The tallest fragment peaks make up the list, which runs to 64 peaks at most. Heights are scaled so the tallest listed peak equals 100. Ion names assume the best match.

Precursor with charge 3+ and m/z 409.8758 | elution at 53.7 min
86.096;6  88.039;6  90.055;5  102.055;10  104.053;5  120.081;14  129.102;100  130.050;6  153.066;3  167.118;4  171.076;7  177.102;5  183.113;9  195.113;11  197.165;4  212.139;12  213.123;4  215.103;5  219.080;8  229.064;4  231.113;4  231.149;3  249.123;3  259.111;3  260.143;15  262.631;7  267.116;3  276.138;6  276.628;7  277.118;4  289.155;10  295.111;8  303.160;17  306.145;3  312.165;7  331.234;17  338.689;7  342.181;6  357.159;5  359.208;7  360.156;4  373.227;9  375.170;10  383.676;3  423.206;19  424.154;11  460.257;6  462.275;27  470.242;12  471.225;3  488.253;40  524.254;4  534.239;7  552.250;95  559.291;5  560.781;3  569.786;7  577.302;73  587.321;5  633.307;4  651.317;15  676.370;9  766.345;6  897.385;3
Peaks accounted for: 90.055 (y1), 331.234 (y3), 462.275 (y4), 577.302 (y5), 289.155 (y5²⁺), 676.370 (y6), 338.689 (y6²⁺), 276.138 (b2), 423.206 (b3), 552.250 (b4), 276.628 (b4²⁺), 651.317 (b5), 766.345 (b6), 383.676 (b6²⁺), 897.385 (b7), 569.786 (b9²⁺), 559.291 (y5-H2O), 212.139 (b2-CH4SO), 259.111 (b2-NH3), 359.208 (b3-CH4SO), 488.253 (b4-CH4SO), 534.239 (b4-H2O), 587.321 (b5-CH4SO), 633.307 (b5-H2O), 560.781 (b9-H2O²⁺), 524.254 (a4), 215.103 (VD internal), 249.123 (FE-CO internal), 260.143 (MK internal), 267.116 (M[Oxidation]F-CO internal), 277.118 (FE internal), 295.111 (M[Oxidation]F internal), 373.227 (MKI internal), 375.170 (DMK internal), 424.154 (M[Oxidation]FE internal), 86.096 (imm. L/I), 88.039 (imm. D), 102.055 (imm. E), 104.053 (imm. M), 120.081 (imm. F)
Suggested sequence: KM[Oxidation]FEVDMKIA - 0.99
Mods: oxidation on M2
Chemical formula: C54H90N12O16S2
Mass error: +1.3 ppm
Intensity explained: 68%
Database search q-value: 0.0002
Species: Homo sapiens

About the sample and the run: Sampled organism(s): Homo sapiens. Sample conditions: run type: fraction series; strain: SK-N-MC expressing HLA-A*02:01; material: cells; health: Ewing sarcoma; treatment: interferon gamma; dose: 100 IU/mL; time: 24 h; extract: HLA class I peptides (bb7.2 immunoprecipitation); fraction: 3. Note that the peptides were measured with no protease digestion. Fragmentation by HCD; spectra measured on Orbitrap Fusion.